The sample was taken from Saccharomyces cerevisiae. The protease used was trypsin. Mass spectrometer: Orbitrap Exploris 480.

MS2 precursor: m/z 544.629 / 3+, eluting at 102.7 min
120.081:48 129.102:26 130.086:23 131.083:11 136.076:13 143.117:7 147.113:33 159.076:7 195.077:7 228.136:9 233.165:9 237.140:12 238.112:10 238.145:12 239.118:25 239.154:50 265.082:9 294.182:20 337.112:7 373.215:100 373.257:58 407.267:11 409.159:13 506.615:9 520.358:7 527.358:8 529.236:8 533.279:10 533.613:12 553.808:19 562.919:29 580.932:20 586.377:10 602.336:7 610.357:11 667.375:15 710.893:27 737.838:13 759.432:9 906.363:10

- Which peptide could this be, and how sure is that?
  * NPSNLSRDDIILFK (99%)

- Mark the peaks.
  imm(F) = 120.081 | y1-18 = 129.102 | y1-17 = 130.086 | y1 = 147.113 | b2-17 = 195.077 | y2 = 294.182 | y3 = 407.267 | y13^3 = 506.615 | y4 = 520.358 | y9^2 = 553.808 | y10^2 = 610.357 | y11^2 = 667.375 | y12^2 = 710.893 | y13^2 = 759.432